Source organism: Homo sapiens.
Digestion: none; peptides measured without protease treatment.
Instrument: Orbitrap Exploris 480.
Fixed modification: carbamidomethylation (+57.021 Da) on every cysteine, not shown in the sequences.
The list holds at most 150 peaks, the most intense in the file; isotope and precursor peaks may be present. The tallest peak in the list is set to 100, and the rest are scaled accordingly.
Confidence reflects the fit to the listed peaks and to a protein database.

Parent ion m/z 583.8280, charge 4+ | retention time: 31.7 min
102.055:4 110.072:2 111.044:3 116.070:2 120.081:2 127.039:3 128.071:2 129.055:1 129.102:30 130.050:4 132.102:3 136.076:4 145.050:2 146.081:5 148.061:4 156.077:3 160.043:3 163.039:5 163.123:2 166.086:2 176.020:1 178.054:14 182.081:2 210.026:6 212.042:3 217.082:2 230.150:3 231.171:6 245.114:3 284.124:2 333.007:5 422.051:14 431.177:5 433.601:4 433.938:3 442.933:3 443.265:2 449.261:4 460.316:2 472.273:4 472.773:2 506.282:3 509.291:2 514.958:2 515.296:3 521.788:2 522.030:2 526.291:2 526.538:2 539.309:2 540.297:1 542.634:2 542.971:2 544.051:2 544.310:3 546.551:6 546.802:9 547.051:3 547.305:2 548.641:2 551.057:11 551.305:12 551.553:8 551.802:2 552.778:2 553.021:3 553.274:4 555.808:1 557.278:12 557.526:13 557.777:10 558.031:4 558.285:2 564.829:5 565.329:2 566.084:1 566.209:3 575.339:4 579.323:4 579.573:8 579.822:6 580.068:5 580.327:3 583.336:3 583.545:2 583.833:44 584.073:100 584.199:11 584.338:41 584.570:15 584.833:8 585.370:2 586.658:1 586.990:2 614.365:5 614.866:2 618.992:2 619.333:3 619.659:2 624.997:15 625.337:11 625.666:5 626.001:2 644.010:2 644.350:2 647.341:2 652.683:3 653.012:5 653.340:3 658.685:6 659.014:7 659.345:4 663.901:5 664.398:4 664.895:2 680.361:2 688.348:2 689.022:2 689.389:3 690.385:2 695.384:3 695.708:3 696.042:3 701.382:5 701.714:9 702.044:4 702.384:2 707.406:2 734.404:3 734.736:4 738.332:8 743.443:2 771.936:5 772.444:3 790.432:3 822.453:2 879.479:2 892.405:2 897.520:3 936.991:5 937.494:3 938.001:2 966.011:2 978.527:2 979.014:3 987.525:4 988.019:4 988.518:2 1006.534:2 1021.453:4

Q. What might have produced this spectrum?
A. TTTRRIVDGKVVSETNDTKVL
ID confidence: confident
Alternatives: nothing close

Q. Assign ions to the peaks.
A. imm. E = 102.055 | y1 = 132.102 | y2 = 231.171 | b12³⁺ = 442.933 | b12³⁺ isotope = 443.265 | y4 = 460.316 | b8²⁺ = 472.273 | b8²⁺ isotope = 472.773 | b14³⁺ = 514.958 | b15³⁺ = 548.641 | b10²⁺ = 564.829 | b10²⁺ isotope = 565.329 | y5 = 575.339 | precursor-H2O⁴⁺ = 579.323 | precursor-NH3⁴⁺ = 579.573 | precursor-NH3⁴⁺ isotope = 579.822 | precursor-NH3⁴⁺ 2nd isotope = 580.068 | b16³⁺ = 586.658 | b16³⁺ isotope = 586.990 | b11²⁺ = 614.365 | b11²⁺ isotope = 614.866 | b17³⁺ = 624.997 | b17³⁺ isotope = 625.337 | b17³⁺ 2nd isotope = 625.666 | b17³⁺ 3rd isotope = 626.001 | b18³⁺ = 658.685 | b18³⁺ isotope = 659.014 | b18³⁺ 2nd isotope = 659.345 | b12²⁺ = 663.901 | b12²⁺ isotope = 664.398 | b12²⁺ 2nd isotope = 664.895 | y6 = 689.389 | y13²⁺ = 695.384 | b19³⁺ = 701.382 | b19³⁺ isotope = 701.714 | b19³⁺ 2nd isotope = 702.044 | b19³⁺ 3rd isotope = 702.384 | b13²⁺ = 707.406 | b20³⁺ = 734.404 | b20³⁺ isotope = 734.736 | b14²⁺ = 771.936 | b14²⁺ isotope = 772.444 | y7 = 790.432 | b15²⁺ = 822.453 | b16²⁺ = 879.479 | b17²⁺ = 936.991 | b17²⁺ isotope = 937.494 | b17²⁺ 2nd isotope = 938.001 | b18-H2O²⁺ = 978.527 | b18-NH3²⁺ = 979.014 | b18²⁺ = 987.525 | b18²⁺ isotope = 988.019 | b18²⁺ 2nd isotope = 988.518

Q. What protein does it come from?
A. Keratin, type I cytoskeletal 18 (KRT18, P05783), residues 408 to 428.